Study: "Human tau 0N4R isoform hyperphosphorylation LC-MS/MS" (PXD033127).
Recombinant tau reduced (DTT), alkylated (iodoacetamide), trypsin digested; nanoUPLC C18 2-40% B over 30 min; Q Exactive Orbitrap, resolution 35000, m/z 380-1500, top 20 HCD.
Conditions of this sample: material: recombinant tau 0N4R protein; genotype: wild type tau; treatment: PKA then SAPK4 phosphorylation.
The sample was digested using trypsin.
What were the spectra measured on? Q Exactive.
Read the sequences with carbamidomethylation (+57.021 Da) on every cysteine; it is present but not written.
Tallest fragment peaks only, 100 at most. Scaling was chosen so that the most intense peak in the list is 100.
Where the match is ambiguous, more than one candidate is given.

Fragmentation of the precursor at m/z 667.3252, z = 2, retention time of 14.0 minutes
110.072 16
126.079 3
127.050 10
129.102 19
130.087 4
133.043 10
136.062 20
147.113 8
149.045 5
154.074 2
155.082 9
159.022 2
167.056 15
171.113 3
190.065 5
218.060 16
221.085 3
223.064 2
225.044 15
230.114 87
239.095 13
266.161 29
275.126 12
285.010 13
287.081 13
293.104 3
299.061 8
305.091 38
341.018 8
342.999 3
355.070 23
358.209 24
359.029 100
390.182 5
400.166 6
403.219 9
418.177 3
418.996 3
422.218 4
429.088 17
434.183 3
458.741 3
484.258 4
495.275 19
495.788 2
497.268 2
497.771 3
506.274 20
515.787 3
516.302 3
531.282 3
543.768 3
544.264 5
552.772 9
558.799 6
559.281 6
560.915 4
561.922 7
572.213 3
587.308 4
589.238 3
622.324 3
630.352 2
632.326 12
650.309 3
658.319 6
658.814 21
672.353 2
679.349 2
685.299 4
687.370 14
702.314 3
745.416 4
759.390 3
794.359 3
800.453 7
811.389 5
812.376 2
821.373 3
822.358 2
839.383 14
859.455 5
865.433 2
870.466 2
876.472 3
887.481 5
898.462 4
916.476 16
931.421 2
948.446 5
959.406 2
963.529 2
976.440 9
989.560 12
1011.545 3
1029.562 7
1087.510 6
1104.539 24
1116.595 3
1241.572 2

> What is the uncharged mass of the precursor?
1332.636 Da, from (m/z − 1.00728) × 2.

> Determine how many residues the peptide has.
13 residues long.

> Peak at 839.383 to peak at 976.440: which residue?
The spacing comes out at 137.057. That corresponds to histidine (H), residue mass 137.059.

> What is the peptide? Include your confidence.
CGSLGNIHHKPGG (confidence 0.99)

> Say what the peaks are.
ion	m/z
imm(H)	110.072
a1	133.043
internal-PG	155.082
internal-LG	171.113
a2	190.065
b2	218.060
y3	230.114
internal-HK	266.161
internal-HH	275.126
b3-18	287.081
b3	305.091
y4	358.209
a4	390.182
b4-18	400.166
internal-HHK	403.219
b4	418.177
internal-GNIH	422.218
y9^2+	458.741
internal-IHHK	516.302
b10-18^2+	543.768
b10-17^2+	544.264
b10^2+	552.772
y11^2+	558.799
b6-17	572.213
y12^2+	587.308
b6	589.238
y6	632.326
p-18^2+	658.319
p-17^2+	658.814
b7-17	685.299
y7	745.416
a8	811.389
b8-18	821.373
b8-17	822.358
b8	839.383
y8	859.455
y9	916.476
a9	948.446
b9	976.440
y10	1029.562
b10-17	1087.510
b10	1104.539
y11	1116.595